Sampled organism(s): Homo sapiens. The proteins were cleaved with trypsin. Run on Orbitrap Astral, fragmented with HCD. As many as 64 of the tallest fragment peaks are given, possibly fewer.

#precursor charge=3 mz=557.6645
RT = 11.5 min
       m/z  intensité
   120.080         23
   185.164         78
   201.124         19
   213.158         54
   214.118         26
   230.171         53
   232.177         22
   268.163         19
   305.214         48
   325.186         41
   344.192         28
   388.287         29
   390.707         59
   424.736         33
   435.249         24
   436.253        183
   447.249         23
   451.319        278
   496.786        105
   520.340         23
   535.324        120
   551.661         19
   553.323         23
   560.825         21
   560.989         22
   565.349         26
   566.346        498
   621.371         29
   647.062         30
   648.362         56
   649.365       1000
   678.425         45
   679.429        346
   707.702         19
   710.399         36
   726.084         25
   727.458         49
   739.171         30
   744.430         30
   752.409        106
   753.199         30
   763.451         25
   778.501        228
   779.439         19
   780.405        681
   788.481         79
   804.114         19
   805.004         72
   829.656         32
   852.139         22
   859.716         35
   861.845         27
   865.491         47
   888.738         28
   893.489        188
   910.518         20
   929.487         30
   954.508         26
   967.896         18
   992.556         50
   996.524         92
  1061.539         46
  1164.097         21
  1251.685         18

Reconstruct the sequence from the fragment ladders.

Precursor m/z = 557.6645, charge = 3+, neutral mass = 1669.972 Da.

y ladder from the C-terminus, baseline water + proton = 19.018:
y1 451.319: +432.301 = K(+304.21)
y2 566.346: +115.027 = D
y3 679.429: +113.083 = L/I
y4 778.501: +99.072 = V
Step from the last y ion to MH+: 892.48 = a gap of unknown composition

b ions read from the N-terminal end; the starting point is a proton (1.007):
b1 436.253: +435.246 = M with the terminal +304.21
b2 535.324: +99.071 = V
b3 649.365: +114.041 = N
b4 780.405: +131.040 = M
b5 893.489: +113.084 = L/I
b6 992.556: +99.067 = V
MH+ - H2O - last b ion: 660.41 = a gap of unknown composition

The peptide in the match is [TMTpro]-MVNMIVLDK[TMTpro], at 1669.976 Da by calculation. Telling L from I takes more than these masses.

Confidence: almost certain
Fragment annotation: 185.164 internal IV-CO | 213.158 internal IV | 214.118 internal VN | 305.214 tag ion | 436.253 b1+ | 451.319 y1+ | 535.324 b2+ | 551.661 prec-H2O+++ | 566.346 y2+ | 621.371 a3+ | 649.365 b3+ | 679.429 y3+ | 752.409 a4+ | 778.501 y4+ | 780.405 b4+ | 865.491 a5+ | 893.489 b5+ | 992.556 b6+